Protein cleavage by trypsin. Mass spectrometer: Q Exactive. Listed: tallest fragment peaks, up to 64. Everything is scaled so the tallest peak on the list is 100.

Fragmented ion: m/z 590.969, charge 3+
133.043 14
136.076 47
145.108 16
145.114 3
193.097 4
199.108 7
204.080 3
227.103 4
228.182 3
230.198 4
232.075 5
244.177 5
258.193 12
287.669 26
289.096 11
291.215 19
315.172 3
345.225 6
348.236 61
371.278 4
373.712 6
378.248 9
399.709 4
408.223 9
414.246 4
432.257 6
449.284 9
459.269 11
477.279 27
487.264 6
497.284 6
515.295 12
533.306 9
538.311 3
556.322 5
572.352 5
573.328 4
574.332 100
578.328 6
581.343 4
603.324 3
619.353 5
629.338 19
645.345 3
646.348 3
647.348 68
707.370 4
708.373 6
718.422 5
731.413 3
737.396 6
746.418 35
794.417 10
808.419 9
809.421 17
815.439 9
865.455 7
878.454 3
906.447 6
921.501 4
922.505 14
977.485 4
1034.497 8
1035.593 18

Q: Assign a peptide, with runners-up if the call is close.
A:
* (+144.10)-VTSTNVC(+57.02)AGYPEGK(+144.10) (99%)

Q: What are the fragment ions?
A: 133.043 imm. C(cam); 136.076 imm. Y; 145.108 cleaved tag; 199.108 PE-CO internal; 204.080 C(+57.02)A-CO internal; 227.103 PE internal; 232.075 C(+57.02)A internal; 244.177 b1; 287.669 y4^2+; 289.096 C(+57.02)AG internal; 291.215 y1; 345.225 b2; 348.236 y2; 414.246 b3-H2O; 432.257 b3; 459.269 y3-H2O; 477.279 y3; 515.295 b4-H2O; 533.306 b4; 556.322 y4-H2O; 574.332 y4; 619.353 a5; 629.338 b5-H2O; 647.348 b5; 718.422 a6; 737.396 y5; 746.418 b6; 794.417 y6; 865.455 y7; 878.454 a7; 906.447 b7; 977.485 b8; 1034.497 b9

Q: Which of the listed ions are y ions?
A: y1, y2, y3, y4, y5, y6 and y7.